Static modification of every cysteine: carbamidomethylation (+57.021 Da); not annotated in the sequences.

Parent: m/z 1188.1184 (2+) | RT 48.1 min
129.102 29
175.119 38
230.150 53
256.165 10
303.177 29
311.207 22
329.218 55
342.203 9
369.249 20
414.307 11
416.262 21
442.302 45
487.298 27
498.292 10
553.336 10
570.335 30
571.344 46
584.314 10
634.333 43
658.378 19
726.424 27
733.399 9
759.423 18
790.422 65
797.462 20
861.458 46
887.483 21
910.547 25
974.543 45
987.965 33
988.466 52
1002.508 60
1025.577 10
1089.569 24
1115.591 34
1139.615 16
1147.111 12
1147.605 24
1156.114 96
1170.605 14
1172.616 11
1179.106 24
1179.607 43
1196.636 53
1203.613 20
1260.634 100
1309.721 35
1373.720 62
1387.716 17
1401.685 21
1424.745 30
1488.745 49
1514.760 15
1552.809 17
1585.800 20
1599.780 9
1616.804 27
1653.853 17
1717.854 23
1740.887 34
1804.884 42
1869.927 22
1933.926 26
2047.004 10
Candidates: {"TKVIESTQDLGNDLAGVM[+15.9949]ALQR": 0.99}
Modifications: oxidation on M18
Formula: C99H171N29O36S
Precursor mass error: +2.5 ppm
Share of listed intensity explained: 88%
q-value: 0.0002
From protein: Spectrin beta chain, non-erythrocytic 1 (SPTBN1, Q01082)
Location: 975-996
Organism: Homo sapiens
Peaks accounted for:
129.102 29 none
175.119 38 y1
230.150 53 b2
256.165 10 none
303.177 29 y2
311.207 22 b3-H2O
329.218 55 b3
342.203 9 internal VIE
369.249 20 none
414.307 11 a4
416.262 21 y3
442.302 45 b4
487.298 27 y4
498.292 10 none
553.336 10 b5-H2O
570.335 30 y5-CH4SO
571.344 46 b5
584.314 10 none
634.333 43 y5
658.378 19 b6
726.424 27 y7-CH4SO
733.399 9 y6
759.423 18 b7
790.422 65 y7
797.462 20 y8-CH4SO
861.458 46 y8
887.483 21 b8
910.547 25 y9-CH4SO
974.543 45 y9
987.965 33 none
988.466 52 none
1002.508 60 b9
1025.577 10 y10-CH4SO
1089.569 24 y10
1115.591 34 b10
1139.615 16 y11-CH4SO
1147.111 12 none
1147.605 24 none
1156.114 96 precursor-CH4SO++
1170.605 14 none
1172.616 11 b11
1179.106 24 precursor-H2O++
1179.607 43 precursor-NH3++
1196.636 53 y12-CH4SO
1203.613 20 y11
1260.634 100 y12
1309.721 35 y13-CH4SO
1373.720 62 y13
1387.716 17 none
1401.685 21 b13
1424.745 30 y14-CH4SO
1488.745 49 y14
1514.760 15 b14
1552.809 17 y15-CH4SO
1585.800 20 b15
1599.780 9 y15-NH3
1616.804 27 y15
1653.853 17 y16-CH4SO
1717.854 23 y16
1740.887 34 y17-CH4SO
1804.884 42 y17
1869.927 22 y18-CH4SO
1933.926 26 y18
2047.004 10 y19

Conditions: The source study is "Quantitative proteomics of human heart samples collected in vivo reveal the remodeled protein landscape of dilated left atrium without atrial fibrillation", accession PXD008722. The material is from Homo sapiens. Recorded for this sample: material: right atrium biopsy; clinical group: mitral valve regurgitation; fraction: 1. Protein cleavage by trypsin. Mass spectrometer: Q Exactive. Fragmentation method: HCD.